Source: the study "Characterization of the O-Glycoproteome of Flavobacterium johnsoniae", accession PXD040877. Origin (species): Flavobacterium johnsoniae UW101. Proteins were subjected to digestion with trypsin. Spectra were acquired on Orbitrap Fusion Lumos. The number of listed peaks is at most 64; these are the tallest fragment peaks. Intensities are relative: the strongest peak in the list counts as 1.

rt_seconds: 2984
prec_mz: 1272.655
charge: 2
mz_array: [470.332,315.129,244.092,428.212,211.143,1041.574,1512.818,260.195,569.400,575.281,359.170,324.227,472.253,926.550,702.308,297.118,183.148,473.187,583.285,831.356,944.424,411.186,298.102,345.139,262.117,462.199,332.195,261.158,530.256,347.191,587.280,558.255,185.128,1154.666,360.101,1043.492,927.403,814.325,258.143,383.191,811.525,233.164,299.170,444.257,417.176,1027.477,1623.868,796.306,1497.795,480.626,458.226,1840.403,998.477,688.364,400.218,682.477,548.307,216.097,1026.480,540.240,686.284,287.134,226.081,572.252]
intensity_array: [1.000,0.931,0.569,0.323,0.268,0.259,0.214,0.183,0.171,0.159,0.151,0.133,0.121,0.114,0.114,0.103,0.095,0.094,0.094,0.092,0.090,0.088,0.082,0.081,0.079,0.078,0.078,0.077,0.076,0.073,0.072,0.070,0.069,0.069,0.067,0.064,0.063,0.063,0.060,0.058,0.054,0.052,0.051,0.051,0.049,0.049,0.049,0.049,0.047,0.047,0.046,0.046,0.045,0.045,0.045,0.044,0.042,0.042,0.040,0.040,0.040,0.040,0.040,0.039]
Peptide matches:
- NEAIFLSEQPFNLN(+0.98)DEIVPLIK 99%
PTMs: deamidation on N14
Chemical formula: C117H182N26O37
Theoretical neutral mass: 2543.3159 Da
Cleavages seen: 14 of 21
Species: Flavobacterium johnsoniae
Order taken from the database: N1-E2, S7-Q9, P10-N12, P19-L20, I21-K22
Peak labels: PL-CO internal (183.148), AI internal (185.128), PL internal (211.143), a2 (216.097), b2-H2O (226.081), IF-CO internal (233.164), b2 (244.092), y2 (260.195), IF internal (261.158), FN internal (262.117), a3 (287.134), b3-H2O (297.118), b3-NH3 (298.102), b3 (315.129), PLI internal (324.227), AIF internal (332.195), SEQ internal (345.139), PFN internal (359.170), N(+0.98)DE internal (360.101), a4 (400.218), b4-NH3 (411.186), b4 (428.212), LSEQ internal (458.226), y4 (470.332), PFNL internal (472.253), LN(+0.98)DE internal (473.187), b5-NH3 (558.255), y5 (569.400), b5 (575.281), PFNLN(+0.98) internal (587.280), y6 (682.477), b6 (688.364), PFNLN(+0.98)D internal (702.308), y7 (811.525), y8 (926.550), y9 (1041.574), y10 (1154.666), y13 (1512.818), y14-NH3 (1623.868)